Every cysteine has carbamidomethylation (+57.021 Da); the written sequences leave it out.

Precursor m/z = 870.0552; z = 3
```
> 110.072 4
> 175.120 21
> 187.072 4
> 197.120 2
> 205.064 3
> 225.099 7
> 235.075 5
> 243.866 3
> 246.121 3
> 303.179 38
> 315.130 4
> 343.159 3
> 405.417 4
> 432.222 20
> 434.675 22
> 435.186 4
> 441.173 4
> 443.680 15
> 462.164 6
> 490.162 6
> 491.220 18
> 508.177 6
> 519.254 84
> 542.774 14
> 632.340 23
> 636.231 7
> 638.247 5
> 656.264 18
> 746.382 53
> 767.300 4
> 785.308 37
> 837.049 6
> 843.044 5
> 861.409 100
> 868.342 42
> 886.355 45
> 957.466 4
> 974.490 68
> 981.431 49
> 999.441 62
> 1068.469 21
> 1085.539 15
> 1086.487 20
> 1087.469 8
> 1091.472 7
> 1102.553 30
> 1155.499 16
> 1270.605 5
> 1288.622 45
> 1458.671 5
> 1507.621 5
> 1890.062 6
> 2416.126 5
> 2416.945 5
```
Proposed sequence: HSSESQETISSM(+15.99)GEQLDNLSEQR (prob. 99%)
Mods: oxidation on M12
Chemical formula: C102H166N32O46S
Theoretical neutral mass: 2607.1355 Da
Share of listed intensity explained: 87%
Bond coverage: 16 of 22
Protein match: Protein Mdm4 (MDM4, O15151)
Position in protein: 399-421
Order not fixed by the main ion series: H1-S2, S3-E4, S5-Q6, S10-M12, G13-E14
Labelled peaks: 175.120 is y1 +R, 303.179 is y2 +Q, 432.222 is y3 +E, 519.254 is y4 +S, 632.340 is y5 +L, 746.382 is y6 +N, 861.409 is y7 +D, 974.490 is y8 +L, 1102.553 is y9 +Q, 1288.622 is y11 +GE, 225.099 is b2 +HS, 441.173 is b4 +SE, 656.264 is b6 +SQ, 785.308 is b7 +E, 886.355 is b8 +T, 443.680 is b8^2+, 999.441 is b9 +I, 957.466 is y8-NH3, 542.774 is y9-H2O^2+, 1270.605 is y11-H2O, 767.300 is b7-H2O, 868.342 is b8-H2O, 434.675 is b8-H2O^2+, 981.431 is b9-H2O, 491.220 is b9-H2O^2+, 1068.469 is b10-H2O, 1155.499 is b11-H2O, 187.072 is internal GE, 205.064 is internal M(+15.99)G, 235.075 is internal SM(+15.99), 315.130 is internal GEQ, 462.164 is internal M(+15.99)GEQ, 110.072 is Imm-H

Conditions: The sample originates from Homo sapiens. Fragmentation method: HCD.